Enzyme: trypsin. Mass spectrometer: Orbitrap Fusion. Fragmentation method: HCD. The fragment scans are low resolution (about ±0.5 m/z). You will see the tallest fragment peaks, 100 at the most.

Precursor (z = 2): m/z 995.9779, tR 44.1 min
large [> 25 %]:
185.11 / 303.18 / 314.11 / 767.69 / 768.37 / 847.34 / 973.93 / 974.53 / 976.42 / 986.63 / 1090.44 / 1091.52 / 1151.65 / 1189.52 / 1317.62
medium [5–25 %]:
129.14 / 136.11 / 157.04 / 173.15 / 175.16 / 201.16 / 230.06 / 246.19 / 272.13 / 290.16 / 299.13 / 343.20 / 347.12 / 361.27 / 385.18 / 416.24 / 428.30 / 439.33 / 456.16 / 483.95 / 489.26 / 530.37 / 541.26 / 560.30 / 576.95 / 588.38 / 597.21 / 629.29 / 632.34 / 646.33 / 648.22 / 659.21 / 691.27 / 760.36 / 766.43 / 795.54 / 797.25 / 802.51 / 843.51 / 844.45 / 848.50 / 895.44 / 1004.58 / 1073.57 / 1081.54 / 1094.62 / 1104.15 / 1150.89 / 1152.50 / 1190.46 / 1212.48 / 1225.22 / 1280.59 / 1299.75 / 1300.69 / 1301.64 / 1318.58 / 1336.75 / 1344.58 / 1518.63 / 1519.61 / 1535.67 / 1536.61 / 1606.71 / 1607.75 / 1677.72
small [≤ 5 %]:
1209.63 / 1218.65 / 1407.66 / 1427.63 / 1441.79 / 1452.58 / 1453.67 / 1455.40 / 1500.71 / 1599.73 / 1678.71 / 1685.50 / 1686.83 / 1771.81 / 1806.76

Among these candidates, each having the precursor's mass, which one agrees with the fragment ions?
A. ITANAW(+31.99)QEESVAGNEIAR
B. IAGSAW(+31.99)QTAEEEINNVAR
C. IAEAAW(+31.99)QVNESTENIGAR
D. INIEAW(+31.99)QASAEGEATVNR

(C)
b and y ion matches: 4 for A, 6 for B, 22 for C and 5 for D.

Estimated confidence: very likely, 90%
Ion assignments: {"y(10)": 1090.44, "y(11)": 1189.52, "y(8)": 847.34, "y(3)": 303.18, "y(10) 13C": 1091.52, "y(12)": 1317.62, "prec-18^2": 986.63, "b(2)": 185.11, "y(9)": 976.42, "y(13)^2": 768.37, "b(3)": 314.11, "y(1)": 175.16, "y(13)": 1535.67, "y(11) 13C": 1190.46, "y(5)": 530.37, "y(7)": 760.36, "b(4)": 385.18, "y(13)-17": 1518.63, "y(14)": 1606.71, "y(1)-18 or a(2)": 157.04, "y(6) or y(12)^2": 659.21, "a(5)": 428.30, "y(4)": 416.24, "b(5)": 456.16, "y(2)": 246.19, "y(12) 13C": 1318.58, "y(13) 13C": 1536.61, "y(8) 13C": 848.50, "y(14) 13C": 1607.75, "y(13)-17 13C": 1519.61, "a(6)": 646.33, "y(15)": 1677.72, "y(15) 13C": 1678.71, "y(16)": 1806.76}